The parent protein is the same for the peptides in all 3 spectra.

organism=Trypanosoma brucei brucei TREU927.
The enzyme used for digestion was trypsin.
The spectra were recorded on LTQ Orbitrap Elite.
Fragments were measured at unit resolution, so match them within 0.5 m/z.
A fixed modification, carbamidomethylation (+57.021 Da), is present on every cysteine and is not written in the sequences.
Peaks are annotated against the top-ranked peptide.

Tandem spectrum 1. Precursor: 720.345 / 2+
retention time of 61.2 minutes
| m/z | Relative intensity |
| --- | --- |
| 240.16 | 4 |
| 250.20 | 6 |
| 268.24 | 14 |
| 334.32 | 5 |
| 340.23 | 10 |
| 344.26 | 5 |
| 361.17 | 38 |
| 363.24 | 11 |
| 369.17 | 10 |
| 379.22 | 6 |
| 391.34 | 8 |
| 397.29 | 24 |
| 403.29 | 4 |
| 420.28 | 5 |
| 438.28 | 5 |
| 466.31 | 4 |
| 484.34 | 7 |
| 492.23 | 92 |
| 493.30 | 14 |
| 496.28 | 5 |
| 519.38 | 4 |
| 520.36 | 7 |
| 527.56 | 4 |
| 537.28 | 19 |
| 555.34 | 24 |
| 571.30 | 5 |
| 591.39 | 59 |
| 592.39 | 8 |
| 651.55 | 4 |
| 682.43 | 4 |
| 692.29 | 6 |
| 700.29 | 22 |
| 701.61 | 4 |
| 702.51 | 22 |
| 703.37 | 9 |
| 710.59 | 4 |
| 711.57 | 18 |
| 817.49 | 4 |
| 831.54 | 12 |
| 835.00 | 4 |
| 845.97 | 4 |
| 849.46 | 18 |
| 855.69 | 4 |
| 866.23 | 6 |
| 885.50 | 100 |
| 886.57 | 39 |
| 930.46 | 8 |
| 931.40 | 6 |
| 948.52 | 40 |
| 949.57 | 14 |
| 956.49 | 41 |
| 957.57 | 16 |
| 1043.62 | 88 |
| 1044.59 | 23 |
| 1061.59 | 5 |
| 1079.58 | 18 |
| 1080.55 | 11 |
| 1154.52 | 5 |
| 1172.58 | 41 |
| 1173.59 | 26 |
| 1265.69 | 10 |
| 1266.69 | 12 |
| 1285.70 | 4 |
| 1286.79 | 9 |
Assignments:
* 361.17 = y2+
* 492.23 = y3+
* 591.39 = y4+
* 885.50 = y6+
* 956.49 = y7+
* 1043.62 = y8+
* 1172.58 = y9+
* 1285.70 = y10+
* 268.24 = b3+
* 397.29 = b4+
* 484.34 = b5+
* 555.34 = b6+
* 849.46 = b8+
* 948.52 = b9+
* 1079.58 = b10+
* 1265.69 = b11+
* 344.26 = y2-NH3+
* 1154.52 = y9-H2O+
* 250.20 = b3-H2O+
* 379.22 = b4-H2O+
* 466.31 = b5-H2O+
* 537.28 = b6-H2O+
* 930.46 = b9-H2O+
* 1061.59 = b10-H2O+
* 240.16 = a3+
* 711.57 = parent-H2O++
* 493.30 = y3+ isotope
* 592.39 = y4+ isotope
* 886.57 = y6+ isotope
* 949.57 = b9+ isotope
* 957.57 = y7+ isotope
* 1044.59 = y8+ isotope
* 1080.55 = b10+ isotope
* 1173.59 = y9+ isotope
Peptide candidates:
- GPLESAYMVMWR [firm, 99%]

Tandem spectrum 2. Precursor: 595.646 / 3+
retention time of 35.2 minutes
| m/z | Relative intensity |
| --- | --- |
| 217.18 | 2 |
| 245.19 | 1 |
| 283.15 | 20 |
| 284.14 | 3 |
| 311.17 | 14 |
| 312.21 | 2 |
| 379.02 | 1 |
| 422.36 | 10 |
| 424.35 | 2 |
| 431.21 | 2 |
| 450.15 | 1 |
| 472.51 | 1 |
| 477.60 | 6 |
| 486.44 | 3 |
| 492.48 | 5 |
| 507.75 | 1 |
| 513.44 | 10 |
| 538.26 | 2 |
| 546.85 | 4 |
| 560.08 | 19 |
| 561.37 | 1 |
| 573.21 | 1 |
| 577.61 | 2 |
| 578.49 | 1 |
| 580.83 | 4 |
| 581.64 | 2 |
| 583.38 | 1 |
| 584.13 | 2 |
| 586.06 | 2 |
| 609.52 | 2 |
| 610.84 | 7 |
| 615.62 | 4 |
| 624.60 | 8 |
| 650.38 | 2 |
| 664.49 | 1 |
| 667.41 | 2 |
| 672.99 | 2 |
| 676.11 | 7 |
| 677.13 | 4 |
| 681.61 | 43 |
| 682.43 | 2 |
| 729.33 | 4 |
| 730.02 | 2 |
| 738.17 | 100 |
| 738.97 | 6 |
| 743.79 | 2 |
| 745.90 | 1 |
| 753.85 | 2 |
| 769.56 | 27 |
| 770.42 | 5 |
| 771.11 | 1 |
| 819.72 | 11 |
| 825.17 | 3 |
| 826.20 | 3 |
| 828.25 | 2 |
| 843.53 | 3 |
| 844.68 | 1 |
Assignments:
* 609.52 = y5+
* 843.53 = y7+
* 422.36 = y7++
* 560.08 = y9++
* 624.60 = y10++
* 681.61 = y11++
* 738.17 = y12++
* 819.72 = y13++
* 311.17 = b2+
* 424.35 = b3+
* 667.41 = b5+
* 283.15 = a2+
* 844.68 = y7+ isotope
Peptide candidates:
- FYLNEFQPHHLIAR [firm, 99%]

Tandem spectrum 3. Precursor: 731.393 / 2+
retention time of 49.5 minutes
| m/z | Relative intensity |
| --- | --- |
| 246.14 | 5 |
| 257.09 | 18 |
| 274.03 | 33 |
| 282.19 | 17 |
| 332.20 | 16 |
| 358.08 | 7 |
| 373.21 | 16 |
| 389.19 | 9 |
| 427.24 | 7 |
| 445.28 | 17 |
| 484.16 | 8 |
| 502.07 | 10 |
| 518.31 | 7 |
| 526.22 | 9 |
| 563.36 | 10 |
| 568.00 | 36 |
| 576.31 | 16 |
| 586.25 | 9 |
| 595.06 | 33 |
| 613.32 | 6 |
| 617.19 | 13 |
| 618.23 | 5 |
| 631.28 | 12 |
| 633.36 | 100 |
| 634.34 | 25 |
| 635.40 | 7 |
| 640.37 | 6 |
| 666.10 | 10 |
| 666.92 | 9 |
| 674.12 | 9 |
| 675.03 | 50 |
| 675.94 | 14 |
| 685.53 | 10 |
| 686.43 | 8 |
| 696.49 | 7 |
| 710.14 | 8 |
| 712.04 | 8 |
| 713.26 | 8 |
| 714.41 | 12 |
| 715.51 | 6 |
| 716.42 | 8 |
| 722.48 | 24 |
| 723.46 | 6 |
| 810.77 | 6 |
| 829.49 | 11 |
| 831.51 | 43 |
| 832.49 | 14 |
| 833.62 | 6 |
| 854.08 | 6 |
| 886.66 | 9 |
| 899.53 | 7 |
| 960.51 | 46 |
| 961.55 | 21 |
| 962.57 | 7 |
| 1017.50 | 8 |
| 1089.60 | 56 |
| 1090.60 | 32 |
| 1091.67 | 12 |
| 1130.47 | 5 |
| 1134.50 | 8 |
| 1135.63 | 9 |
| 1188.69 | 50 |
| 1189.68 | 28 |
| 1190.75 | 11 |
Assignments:
* 332.20 = y3+
* 445.28 = y4+
* 576.31 = y5+
* 633.36 = y6+
* 831.51 = y8+
* 960.51 = y9+
* 1089.60 = y10+
* 1188.69 = y11+
* 595.06 = y11++
* 675.03 = y12++
* 274.03 = b2+
* 373.21 = b3+
* 631.28 = b5+
* 829.49 = b7+
* 1017.50 = b9+
* 1130.47 = b10+
* 427.24 = y4-H2O+
* 714.41 = y7-H2O+
* 484.16 = b4-H2O+
* 613.32 = b5-H2O+
* 246.14 = a2+
* 257.09 = y2-H2O+ or b2-NH3+
* 722.48 = parent-H2O++
* 634.34 = y6+ isotope
* 832.49 = y8+ isotope
* 961.55 = y9+ isotope
* 1090.60 = y10+ isotope
* 1189.68 = y11+ isotope
Peptide candidates:
- LCVEEVVGMLGKK [firm, 99%]

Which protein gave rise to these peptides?
AMP-dependent synthetase/ligase domain-containing protein (Tb06.4M18.120, Q584V5).

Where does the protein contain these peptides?
FYLNEFQPHHLIAR (156-169), LCVEEVVGMLGKK (356-368), GPLESAYMVMWR (425-436).

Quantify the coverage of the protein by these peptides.
7% of the sequence (39 out of 523 residues).